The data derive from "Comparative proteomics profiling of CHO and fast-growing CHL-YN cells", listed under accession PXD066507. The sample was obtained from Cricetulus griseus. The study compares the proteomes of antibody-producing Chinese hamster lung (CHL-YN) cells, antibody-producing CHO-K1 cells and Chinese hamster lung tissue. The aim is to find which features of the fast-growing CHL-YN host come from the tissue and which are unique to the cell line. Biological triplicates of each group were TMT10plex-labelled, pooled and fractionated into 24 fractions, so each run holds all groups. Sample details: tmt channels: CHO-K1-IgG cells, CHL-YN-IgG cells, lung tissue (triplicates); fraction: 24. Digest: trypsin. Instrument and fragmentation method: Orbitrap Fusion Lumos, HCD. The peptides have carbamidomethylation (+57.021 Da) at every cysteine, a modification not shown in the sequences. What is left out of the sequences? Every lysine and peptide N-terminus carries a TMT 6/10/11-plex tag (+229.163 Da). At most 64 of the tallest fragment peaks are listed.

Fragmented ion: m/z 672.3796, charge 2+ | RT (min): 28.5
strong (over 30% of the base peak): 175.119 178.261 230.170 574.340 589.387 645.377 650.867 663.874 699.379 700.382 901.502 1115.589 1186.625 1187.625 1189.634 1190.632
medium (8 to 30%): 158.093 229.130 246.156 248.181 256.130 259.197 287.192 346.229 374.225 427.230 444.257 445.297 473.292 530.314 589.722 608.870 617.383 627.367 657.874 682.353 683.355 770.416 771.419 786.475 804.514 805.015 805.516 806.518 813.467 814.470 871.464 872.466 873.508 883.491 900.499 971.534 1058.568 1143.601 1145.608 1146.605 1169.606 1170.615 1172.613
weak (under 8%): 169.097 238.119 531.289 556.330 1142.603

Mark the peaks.
y1 +R 175.119, y2 +A 246.156, y4 +PT 444.257, y5 +S 531.289, y7 +PA 699.379, y8 +A 770.416, y9 +T 871.464, b1 +G 287.192, b2 +S 374.225, b3 +V 473.292, b4 +T 574.340, b5 +A 645.377, b7 +PA 813.467, b8 +S 900.499, y1-NH3 158.093, y2-NH3 229.130, y4-NH3 427.230, y7-NH3 682.353, b4-H2O 556.330, b5-H2O 627.367, a1 259.197, a2 346.229, a3 445.297, a5 617.383, int PAS-H2O 238.119, int PAS 256.130, cleaved tag 230.170

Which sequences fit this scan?
GSVTAPASPTAR (very high)